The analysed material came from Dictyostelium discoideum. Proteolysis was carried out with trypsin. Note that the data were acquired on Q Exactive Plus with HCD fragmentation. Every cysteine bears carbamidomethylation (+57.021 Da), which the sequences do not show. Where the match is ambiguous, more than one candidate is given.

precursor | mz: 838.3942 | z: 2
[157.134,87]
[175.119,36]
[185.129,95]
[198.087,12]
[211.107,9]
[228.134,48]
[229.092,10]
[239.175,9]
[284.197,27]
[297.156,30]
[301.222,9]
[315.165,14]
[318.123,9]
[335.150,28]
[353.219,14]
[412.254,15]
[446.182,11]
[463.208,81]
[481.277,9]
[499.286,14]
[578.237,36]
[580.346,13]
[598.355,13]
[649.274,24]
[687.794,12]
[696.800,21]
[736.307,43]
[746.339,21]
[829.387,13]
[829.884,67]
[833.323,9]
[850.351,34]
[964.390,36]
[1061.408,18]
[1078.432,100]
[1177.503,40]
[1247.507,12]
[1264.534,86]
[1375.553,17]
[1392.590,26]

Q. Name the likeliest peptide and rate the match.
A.
  AIVQSVNNNSADQCR 99%

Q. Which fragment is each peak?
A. 175.119 (y1+); 335.150 (y2+); 463.208 (y3+); 578.237 (y4+); 649.274 (y5+); 736.307 (y6+); 850.351 (y7+); 964.390 (y8+); 1078.432 (y9+); 1177.503 (y10+); 1264.534 (y11+); 1392.590 (y12+); 696.800 (y12++); 746.339 (y13++); 185.129 (b2+); 284.197 (b3+); 412.254 (b4+); 499.286 (b5+); 598.355 (b6+); 318.123 (y2-NH3+); 446.182 (y3-NH3+); 833.323 (y7-NH3+); 1061.408 (y9-NH3+); 1247.507 (y11-NH3+); 687.794 (y12-H2O++); 481.277 (b5-H2O+); 580.346 (b6-H2O+); 157.134 (a2+); 829.387 (precursor-H2O++); 829.884 (precursor-NH3++); 228.134 (VQ internal); 229.092 (NN internal); 297.156 (VQS-H2O internal); 315.165 (VQS internal)

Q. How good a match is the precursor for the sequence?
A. A theoretical m/z of 838.3945 puts the error at -0.3 ppm.